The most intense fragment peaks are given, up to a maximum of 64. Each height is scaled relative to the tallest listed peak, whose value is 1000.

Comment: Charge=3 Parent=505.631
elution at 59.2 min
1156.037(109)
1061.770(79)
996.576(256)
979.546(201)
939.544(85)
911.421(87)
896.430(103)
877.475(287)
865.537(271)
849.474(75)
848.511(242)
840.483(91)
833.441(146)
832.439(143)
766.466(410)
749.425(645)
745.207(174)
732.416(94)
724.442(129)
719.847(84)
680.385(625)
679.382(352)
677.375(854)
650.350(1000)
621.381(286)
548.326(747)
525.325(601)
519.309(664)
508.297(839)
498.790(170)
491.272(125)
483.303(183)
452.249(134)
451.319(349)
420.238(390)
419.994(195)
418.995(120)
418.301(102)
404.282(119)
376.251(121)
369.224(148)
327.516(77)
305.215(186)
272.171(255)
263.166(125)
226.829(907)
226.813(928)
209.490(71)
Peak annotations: 272.17 is y2, 525.33 is y4, 263.17 is y4²⁺, 766.47 is y6, 865.54 is y7, 996.58 is y8, 498.79 is y8²⁺, 548.33 is y9²⁺, 420.24 is b1, 519.31 is b2, 650.35 is b3, 749.43 is b4, 877.48 is b5, 508.30 is y4-NH3, 621.38 is y5-NH3, 848.51 is y7-NH3, 979.55 is y8-NH3, 305.22 is tag ion
Peptide call: (+304.21)-DVMVQIPRPR
Confidence: 0.99
Also possible: none
Theoretical neutral mass: 1513.8724 Da

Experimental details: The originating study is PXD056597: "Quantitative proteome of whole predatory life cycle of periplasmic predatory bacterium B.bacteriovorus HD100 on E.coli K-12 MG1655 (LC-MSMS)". The origin of the sample is Bdellovibrio bacteriovorus HD100. Sample details: strain: HD100 and K-12 MG1655; material: cell pellet; genotype: wild type; medium: Ca/HEPES buffer. The protease here was trypsin. The mass spectrometer used for acquisition was Orbitrap Fusion Lumos.